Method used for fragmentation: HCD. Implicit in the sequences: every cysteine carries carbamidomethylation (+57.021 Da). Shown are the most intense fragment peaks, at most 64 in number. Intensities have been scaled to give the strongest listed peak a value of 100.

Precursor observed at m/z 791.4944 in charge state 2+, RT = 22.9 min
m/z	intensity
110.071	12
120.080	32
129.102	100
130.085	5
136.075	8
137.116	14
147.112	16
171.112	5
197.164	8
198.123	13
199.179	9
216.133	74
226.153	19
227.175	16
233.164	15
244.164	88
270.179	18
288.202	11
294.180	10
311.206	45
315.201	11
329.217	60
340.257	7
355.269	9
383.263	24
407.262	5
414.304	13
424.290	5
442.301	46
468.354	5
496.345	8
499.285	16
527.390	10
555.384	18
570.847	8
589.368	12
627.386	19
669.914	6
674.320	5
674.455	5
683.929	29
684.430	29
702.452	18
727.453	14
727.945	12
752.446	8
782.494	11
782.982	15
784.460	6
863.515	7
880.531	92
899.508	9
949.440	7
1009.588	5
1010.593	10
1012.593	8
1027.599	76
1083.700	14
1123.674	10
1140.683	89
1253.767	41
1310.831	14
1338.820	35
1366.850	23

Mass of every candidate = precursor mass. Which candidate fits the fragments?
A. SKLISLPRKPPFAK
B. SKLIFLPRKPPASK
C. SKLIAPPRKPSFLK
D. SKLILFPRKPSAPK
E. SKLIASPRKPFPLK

Answer: D
b and y ions matched in the spectrum: 10 for A, 15 for B, 11 for C, 20 for D and 10 for E.

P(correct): 0.99
Matched peaks: 147.112 is y1, 244.164 is y2, 315.201 is y3, 499.285 is y5, 627.386 is y6, 880.531 is y8, 1027.599 is y9, 1140.683 is y10, 570.847 is y10(2+), 1253.767 is y11, 1366.850 is y12, 683.929 is y12(2+), 216.133 is b2, 329.217 is b3, 442.301 is b4, 555.384 is b5, 702.452 is b6, 1083.700 is b9, 1338.820 is b12, 669.914 is b12(2+), 129.102 is y1-H2O, 130.085 is y1-NH3, 226.153 is y2-H2O, 1009.588 is y9-H2O, 198.123 is b2-H2O, 311.206 is b3-H2O, 424.290 is b4-H2O, 414.304 is a4, 527.390 is a5, 674.455 is a6, 1310.831 is a12, 782.494 is precursor-H2O(2+), 782.982 is precursor-NH3(2+), 199.179 is int(LI-CO), 227.175 is int(LI), 340.257 is int(LIL), 355.269 is int(KLI), 468.354 is int(KLIL), 120.080 is imm. F, 684.430 is y12(2+) M+1